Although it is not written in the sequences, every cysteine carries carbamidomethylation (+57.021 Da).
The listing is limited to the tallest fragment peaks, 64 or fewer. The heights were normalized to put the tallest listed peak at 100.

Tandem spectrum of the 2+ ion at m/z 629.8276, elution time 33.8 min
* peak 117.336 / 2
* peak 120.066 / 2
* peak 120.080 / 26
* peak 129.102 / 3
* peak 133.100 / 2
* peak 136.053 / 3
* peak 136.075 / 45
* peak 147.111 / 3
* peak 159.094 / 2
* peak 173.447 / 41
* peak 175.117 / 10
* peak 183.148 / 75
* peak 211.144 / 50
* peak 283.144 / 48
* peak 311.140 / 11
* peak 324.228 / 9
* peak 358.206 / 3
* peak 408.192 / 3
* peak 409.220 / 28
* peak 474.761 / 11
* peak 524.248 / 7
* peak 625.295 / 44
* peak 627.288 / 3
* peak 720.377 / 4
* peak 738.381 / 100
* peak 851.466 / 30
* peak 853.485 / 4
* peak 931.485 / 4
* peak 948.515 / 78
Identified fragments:
175.117	y1 +R
409.220	y3 +FS
524.248	y4 +D
625.295	y5 +T
738.381	y6 +I
851.466	y7 +I
948.515	y8 +P
474.761	y8++
311.140	b2 +FY
408.192	b3 +P
720.377	y6-H2O
931.485	y8-NH3
283.144	a2
183.148	int PI-CO
211.144	int PI
324.228	int PII
120.080	imm F
136.075	imm Y
Peptide: FYPIITDFSR
Probability: 0.99
Chemical formula: C61H87N13O16 | Mass error: +1.0 ppm | Matched intensity: 90% | Backbone bonds with an ion: 7 of 9 | Organism: Fusobacterium nucleatum | Residues whose order the peaks leave open: F1-Y2, F8-S9

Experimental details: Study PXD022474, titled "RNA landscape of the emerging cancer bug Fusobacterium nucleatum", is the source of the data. The sample derives from Fusobacterium nucleatum subsp. nucleatum ATCC 23726. Proteins alkylated, acetone precipitated and trypsin digested; peptides desalted and analysed by nano LC-MS/MS on an Orbitrap Fusion with PicoView ion source. Experimental condition: strain: ATCC 23726. The proteins had been digested by trypsin. MS2 spectra: HCD, acquired on Orbitrap Fusion.